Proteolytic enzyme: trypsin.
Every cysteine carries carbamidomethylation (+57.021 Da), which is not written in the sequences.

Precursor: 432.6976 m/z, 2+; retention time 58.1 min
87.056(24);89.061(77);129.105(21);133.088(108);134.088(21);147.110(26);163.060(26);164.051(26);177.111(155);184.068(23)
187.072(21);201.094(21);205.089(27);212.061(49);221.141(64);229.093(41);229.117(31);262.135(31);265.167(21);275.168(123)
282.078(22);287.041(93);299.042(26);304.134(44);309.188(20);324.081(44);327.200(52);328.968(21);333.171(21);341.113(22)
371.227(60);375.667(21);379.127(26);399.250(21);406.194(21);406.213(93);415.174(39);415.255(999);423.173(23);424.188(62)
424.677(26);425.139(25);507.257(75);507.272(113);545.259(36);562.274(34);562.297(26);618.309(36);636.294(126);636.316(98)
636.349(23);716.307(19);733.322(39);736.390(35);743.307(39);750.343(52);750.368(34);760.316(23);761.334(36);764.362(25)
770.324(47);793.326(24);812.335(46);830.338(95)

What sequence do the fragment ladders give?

The precursor, m/z 432.6976 with charge state 2+, has neutral mass 863.381 Da.

y ladder, read from the C-terminal end, beginning with water plus a proton (19.018):
y1 147.110: +128.092 = K
y ion 275.168: +128.058 = a gap that fits Q, or A + G (order open)
y ion 406.213: +131.045 = M
y ion 507.257: +101.044 = T
y ion 636.294: +129.037 = E
y ion 750.343: +114.049 = N
Mass difference, last y ion to MH+: 114.04 = N

Partial sequence: NNETM{128.058}K.

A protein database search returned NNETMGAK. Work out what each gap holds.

128.058 Da is GA, whose residues add up to 128.059.
Total: 863.381 Da calculated, 863.381 Da from the precursor.

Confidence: very high
Annotated peaks: y6 636.294, y3 275.168, y4 406.213, y5 507.257, p-NH3(2+) 424.188, y7 750.343, b2-NH3 212.061, b2 229.093, y7-NH3 733.322, y1 147.110, a1 87.056, b3-NH3 341.113, a2 201.094, y7(2+) 375.667